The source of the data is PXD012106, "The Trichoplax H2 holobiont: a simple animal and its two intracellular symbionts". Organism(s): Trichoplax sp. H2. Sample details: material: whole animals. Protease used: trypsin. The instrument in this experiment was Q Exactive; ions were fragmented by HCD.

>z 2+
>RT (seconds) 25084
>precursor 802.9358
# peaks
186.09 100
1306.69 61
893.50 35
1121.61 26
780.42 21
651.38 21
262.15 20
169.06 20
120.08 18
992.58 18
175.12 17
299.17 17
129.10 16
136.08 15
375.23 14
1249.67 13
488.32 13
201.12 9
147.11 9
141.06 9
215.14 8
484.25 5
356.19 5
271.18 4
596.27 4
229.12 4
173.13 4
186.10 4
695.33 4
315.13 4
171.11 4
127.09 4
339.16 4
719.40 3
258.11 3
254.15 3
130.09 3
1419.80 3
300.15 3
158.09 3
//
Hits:
- ANIGQEVLEYLISR (0.99)
Modified residues: none; Elemental formula: C71H117N19O23; Calculated mass: 1603.8570 Da; Error: +0.0 ppm; From protein: Nucleolar protein 6 (TRIADDRAFT_32058, B3SA13); Location: 440-453; Order not shown by the fragments: A1-N2
Peak annotations: 136.08 = immonium Y, 158.09 = a2, 169.06 = b2-NH3, 171.11 = IG internal, 173.13 = IS-CO internal, 175.12 = y1, 186.09 = b2, 201.12 = IS internal, 229.12 = EV internal, 258.11 = QE internal, 262.15 = y2, 271.18 = a3, 299.17 = b3, 315.13 = GQE internal, 339.16 = b4-NH3, 356.19 = b4, 375.23 = y3, 484.25 = b5, 488.32 = y4, 596.27 = b6-NH3, 651.38 = y5, 695.33 = b7-NH3, 780.42 = y6, 893.50 = y7, 992.58 = y8, 1121.61 = y9, 1249.67 = y10, 1306.69 = y11